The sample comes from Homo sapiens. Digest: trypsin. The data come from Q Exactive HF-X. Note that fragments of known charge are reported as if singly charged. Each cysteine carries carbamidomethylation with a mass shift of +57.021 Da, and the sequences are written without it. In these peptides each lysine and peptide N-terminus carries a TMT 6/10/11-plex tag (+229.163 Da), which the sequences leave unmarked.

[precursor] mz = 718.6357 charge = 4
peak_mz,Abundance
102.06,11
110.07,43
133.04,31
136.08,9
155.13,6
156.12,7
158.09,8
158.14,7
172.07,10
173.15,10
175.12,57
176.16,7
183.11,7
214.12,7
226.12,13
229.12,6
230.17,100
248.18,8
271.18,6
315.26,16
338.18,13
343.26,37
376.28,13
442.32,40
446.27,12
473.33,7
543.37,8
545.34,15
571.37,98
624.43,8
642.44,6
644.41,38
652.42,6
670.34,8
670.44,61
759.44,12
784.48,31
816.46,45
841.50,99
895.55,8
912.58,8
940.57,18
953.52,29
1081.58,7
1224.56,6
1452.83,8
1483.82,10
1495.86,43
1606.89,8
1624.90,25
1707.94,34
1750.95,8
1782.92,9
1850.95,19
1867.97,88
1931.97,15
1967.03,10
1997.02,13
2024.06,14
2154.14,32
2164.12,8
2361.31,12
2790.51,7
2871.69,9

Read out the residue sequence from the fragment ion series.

Neutral mass 2870.514 Da (precursor m/z 718.6357, 4+).

From the C-terminus, the y series, with water plus one proton (19.018) as its origin:
y1 175.12: +156.10 = R
y(n) 446.27: +271.15 = a gap that this step does not resolve
y(n) 545.34: +99.07 = V
y(n) 644.41: +99.07 = V
y(n) 759.44: +115.03 = D
y(n) 816.46: +57.02 = G
y(n) 953.52: +137.06 = H
y(n) 1081.58: +128.06 = Q
y(n) 1495.86: +414.28 = a gap, perhaps G + K(+229.16)
y(n) 1624.90: +129.04 = E
y(n) 1931.97: +307.07 = a gap, perhaps C(+57.02) + M(+15.99)
Gap between the last y ion and the whole peptide (MH+): 939.55 = a gap that this step does not resolve

b series, N-terminal residue first, counted from a proton (1.007):
b1 343.26: +342.25 = L/I with the terminal +229.16
b2 442.32: +99.06 = V
b3 571.37: +129.05 = E
b4 670.44: +99.07 = V
b5 784.48: +114.04 = N
b6 841.50: +57.02 = G
b7 940.57: +99.07 = V

That gives LVEVNGV(307.07 Da)E(414.28 Da)QHGDVV(271.15 Da)R; these steps do not settle the rest. L is written for L/I.

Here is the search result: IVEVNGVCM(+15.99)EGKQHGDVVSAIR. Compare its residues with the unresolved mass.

307.07 Da is C(+57.02)M(+15.99), whose residues add up to 307.066.
414.28 Da is GK(+229.16), whose residues add up to 414.279.
271.15 Da is SAI, whose residues add up to 271.153.
Peptide mass: 2870.515 Da (calculated).

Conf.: confident
What each peak is: 175.12 is y1, 446.27 is y4, 545.34 is y5, 644.41 is y6, 759.44 is y7, 816.46 is y8, 953.52 is y9, 1081.58 is y10, 1495.86 is y12, 1624.90 is y13, 1931.97 is y15, 343.26 is b1, 442.32 is b2, 571.37 is b3, 670.44 is b4, 784.48 is b5, 841.50 is b6, 940.57 is b7, 158.09 is y1-NH3, 271.18 is y2-NH3, 1606.89 is y13-H2O, 1707.94 is y14-CH4SO, 1867.97 is y15-CH4SO, 1967.03 is y16-CH4SO, 2024.06 is y17-CH4SO, 652.42 is b4-H2O, 2164.12 is b16-CH4SO, 315.26 is a1, 543.37 is a3, 642.44 is a4, 912.58 is a7, 172.07 is internal NG, 214.12 is internal VN, 229.12 is internal VE, 102.06 is immonium E, 110.07 is immonium H, 133.04 is immonium C(cam), 230.17 is whole tag